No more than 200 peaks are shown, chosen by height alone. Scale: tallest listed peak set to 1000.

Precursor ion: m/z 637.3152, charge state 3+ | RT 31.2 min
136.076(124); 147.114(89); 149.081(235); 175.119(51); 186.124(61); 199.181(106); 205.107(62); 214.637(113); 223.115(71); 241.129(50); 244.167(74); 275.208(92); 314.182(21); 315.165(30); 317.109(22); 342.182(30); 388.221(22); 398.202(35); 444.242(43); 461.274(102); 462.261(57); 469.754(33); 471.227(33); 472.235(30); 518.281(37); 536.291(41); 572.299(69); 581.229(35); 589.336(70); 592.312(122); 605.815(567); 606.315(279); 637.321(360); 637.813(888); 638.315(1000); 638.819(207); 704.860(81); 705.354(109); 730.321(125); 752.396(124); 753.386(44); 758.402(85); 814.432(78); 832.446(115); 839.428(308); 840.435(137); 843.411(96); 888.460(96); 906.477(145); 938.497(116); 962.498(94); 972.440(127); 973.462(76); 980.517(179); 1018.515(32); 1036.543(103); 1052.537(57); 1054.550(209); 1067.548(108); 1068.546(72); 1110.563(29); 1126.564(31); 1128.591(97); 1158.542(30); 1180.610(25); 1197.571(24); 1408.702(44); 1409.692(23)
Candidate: GGSDGKPMIEVSYQGEKK
Confidence: confident
Close rivals: none found
Calculated mass: 1908.9251 Da | Precursor mass error: -0.7 ppm | Matched intensity: 30% | Bond coverage: 11 of 17 | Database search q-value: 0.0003 | Species: Plasmodium falciparum | Measured neutral mass: 1908.924 Da
Assigned peaks: {"136.076": "imm. Y", "147.114": "y1", "275.208": "y2", "315.165": "int GEK", "317.109": "b4", "398.202": "int DGKP", "444.242": "y4-NH3", "461.274": "y4", "469.754": "y8++", "471.227": "int PMIE", "572.299": "y5-NH3", "589.336": "y5", "637.321": "precursor+++", "704.860": "y12++", "730.321": "b8", "752.396": "y6", "839.428": "y7", "840.435": "y7 13C", "843.411": "b9", "938.497": "y8", "972.440": "b10", "1067.548": "y9", "1068.546": "y9 13C", "1158.542": "b12", "1180.610": "y10", "1408.702": "y12"}

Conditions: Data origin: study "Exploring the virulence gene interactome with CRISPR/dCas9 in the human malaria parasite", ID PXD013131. The sample derives from Plasmodium falciparum 3D7. Sample conditions: strain: 3D7. The peptides come from proteins digested with trypsin. Instrument: Q Exactive HF-X; fragmentation: HCD.